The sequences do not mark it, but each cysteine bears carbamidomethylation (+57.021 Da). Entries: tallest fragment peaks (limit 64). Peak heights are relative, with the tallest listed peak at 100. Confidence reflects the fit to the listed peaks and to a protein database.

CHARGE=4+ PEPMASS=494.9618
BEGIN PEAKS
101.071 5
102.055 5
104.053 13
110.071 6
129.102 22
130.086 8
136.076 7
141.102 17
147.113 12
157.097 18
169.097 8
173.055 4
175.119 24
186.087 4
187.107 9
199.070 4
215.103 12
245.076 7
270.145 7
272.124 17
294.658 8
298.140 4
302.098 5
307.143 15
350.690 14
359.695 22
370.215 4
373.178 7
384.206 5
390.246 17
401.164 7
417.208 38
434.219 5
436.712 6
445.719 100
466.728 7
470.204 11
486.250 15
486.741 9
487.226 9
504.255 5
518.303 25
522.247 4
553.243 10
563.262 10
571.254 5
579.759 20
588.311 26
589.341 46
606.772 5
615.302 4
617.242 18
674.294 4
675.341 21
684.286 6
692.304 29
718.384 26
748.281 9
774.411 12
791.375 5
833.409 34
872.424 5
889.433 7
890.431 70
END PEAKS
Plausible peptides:
- RSENKNEGQDAMM[+15.9949]YCK - very likely, 95%
- RSENKNEGQDAM[+15.9949]MYCK - long shot, 5%
Chemical formula: C77H125N25O30S3 | Monoisotopic mass: 1975.8186 Da | Explained intensity: 20% | From protein: Neuroplastin (Nptn, P97300) | Observed mass: 1975.818 Da
Peak assignments (best match): 147.11 y1+, 307.14 y2+, 470.20 y3+, 617.24 y4+, 748.28 y5+, 373.18 b3+, 487.23 b4+, 522.25 b9++, 579.76 b10++, 129.10 y1-H2O+, 130.09 y1-NH3+, 553.24 y4-CH4SO+, 684.29 y5-CH4SO+, 101.07 imm. Q, 102.06 imm. E, 104.05 imm. M, 136.08 imm. Y

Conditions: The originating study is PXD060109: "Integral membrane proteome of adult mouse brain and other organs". Sample from Mus musculus. Experimental condition: genotype: wild type; material: forebrain; extract: integral membrane fraction (carbonate-extracted); time: adult. Proteins were subjected to digestion with trypsin.